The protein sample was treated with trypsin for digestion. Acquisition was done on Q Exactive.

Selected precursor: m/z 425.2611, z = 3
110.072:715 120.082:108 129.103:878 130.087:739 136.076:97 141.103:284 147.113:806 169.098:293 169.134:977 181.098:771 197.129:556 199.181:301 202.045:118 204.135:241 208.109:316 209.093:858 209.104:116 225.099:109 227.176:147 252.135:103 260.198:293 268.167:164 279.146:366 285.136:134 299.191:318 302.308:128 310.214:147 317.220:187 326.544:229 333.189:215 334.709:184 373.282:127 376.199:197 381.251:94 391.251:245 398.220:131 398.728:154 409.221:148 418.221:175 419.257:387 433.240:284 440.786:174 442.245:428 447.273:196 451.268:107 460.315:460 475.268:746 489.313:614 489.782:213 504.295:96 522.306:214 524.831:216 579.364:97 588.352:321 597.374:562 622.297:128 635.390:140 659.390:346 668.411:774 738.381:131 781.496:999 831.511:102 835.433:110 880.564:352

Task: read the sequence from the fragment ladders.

The precursor sits at m/z 425.2611 with charge 3+, so the neutral mass is 1272.761 Da.

y ions in order from the C-terminus, measured from water plus a proton (19.018):
y1 147.113: +128.095 = K
y2 260.198: +113.085 = L/I
y3 373.282: +113.084 = L/I
y4 460.315: +87.033 = S
y5 597.374: +137.059 = H
y6 668.411: +71.037 = A
y7 781.496: +113.085 = L/I
y8 880.564: +99.068 = V
The whole peptide (MH+) lies 393.20 above the last y ion, matching a gap of unknown composition

Together the steps give {393.20}VLAHSLLK, with each open stretch written as its mass. L stands for leucine or isoleucine, which have the same mass.

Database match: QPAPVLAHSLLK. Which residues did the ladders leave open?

The gap of 393.20 is QPAP, calculated 393.201.
The peptide's calculated mass is 1272.755 Da.

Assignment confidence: 99%
Matched peaks: 781.496 -> y7+; 169.134 -> int PV-CO; 129.103 -> y1-H2O+; 209.093 -> b2-NH3+; 147.113 -> y1+; 668.411 -> y6+; 475.268 -> b5-H2O+; 130.087 -> y1-NH3+; 110.072 -> imm. H; 489.313 -> y9++; 597.374 -> y5+; 197.129 -> int PV; 460.315 -> y4+; 442.245 -> b9-H2O++; 419.257 -> prec-H2O+++; 279.146 -> b3-H2O+; 880.564 -> y8+; 659.390 -> b7-H2O+; 588.352 -> b6-H2O+; 299.191 -> y5++; 208.109 -> b2-H2O+; 199.181 -> int LL-CO; 260.198 -> y2+; 169.098 -> int PA; 141.103 -> int PA-CO; 391.251 -> y7++; 326.544 -> y9+++; 524.831 -> y10++; 376.199 -> b4-H2O+; 334.709 -> y6++; 440.786 -> y8++; 268.167 -> int APV; 398.728 -> b8-H2O++; 409.221 -> int LAHS; 227.176 -> int LL; 310.214 -> int PVL; 373.282 -> y3+; 209.104 -> int AH; 225.099 -> int HS; 451.268 -> int HSLL; 579.364 -> y5-H2O+; 381.251 -> int APVL